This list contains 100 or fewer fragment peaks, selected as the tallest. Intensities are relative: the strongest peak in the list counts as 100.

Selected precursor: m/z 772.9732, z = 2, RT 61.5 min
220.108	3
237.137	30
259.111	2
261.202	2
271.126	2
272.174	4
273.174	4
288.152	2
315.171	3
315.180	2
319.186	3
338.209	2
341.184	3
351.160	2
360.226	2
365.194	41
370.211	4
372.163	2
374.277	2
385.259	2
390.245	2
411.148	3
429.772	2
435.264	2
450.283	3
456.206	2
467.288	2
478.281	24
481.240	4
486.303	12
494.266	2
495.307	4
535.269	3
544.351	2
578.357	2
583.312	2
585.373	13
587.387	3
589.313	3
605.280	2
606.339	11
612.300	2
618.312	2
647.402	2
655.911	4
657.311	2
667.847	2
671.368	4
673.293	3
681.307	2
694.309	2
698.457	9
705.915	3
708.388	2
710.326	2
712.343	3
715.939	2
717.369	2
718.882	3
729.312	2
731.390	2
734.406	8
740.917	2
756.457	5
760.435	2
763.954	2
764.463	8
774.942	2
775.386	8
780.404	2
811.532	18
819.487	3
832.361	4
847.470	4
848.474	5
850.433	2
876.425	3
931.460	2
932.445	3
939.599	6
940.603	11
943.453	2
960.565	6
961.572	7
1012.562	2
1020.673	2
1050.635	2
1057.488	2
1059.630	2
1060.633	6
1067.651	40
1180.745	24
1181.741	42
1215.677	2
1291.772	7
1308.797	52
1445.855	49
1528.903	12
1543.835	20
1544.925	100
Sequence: VHQIQQILVTLPR, probability 0.99
Precursor error: +7.8 ppm; Share of listed intensity explained: 66%
Fragment ions: 1544.925: precursor+, 1308.797: y11+, 1445.855: y12+, 365.194: b3+, 1067.651: y9+, 237.137: b2+, 1180.745: y10+, 478.281: b4+, 811.532: y7+, 585.373: y5+, 486.303: y4+, 606.339: b5+, 698.457: y6+, 764.463: precursor-NH3++, 734.406: b6+, 1291.772: y11-NH3+, 961.572: b8+ 13C, 960.565: b8+, 939.599: y8+, 272.174: y2+, 370.211: int QIQ, 847.470: b7+, 450.283: a4+, 819.487: a7+, 589.313: b5-NH3+, 385.259: y3+, 1059.630: b9+, 1050.635: y9-NH3+, 763.954: precursor-H2O++, 717.369: b6-NH3+

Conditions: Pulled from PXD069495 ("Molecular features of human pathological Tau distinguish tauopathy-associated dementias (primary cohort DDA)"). The sample originates from Homo sapiens. Sample details: material: cerebral cortex; clinical group: chronic traumatic encephalopathy; extract: sarkosyl-insoluble fraction. Proteins were digested with trypsin. Spectra were acquired on timsTOF Pro.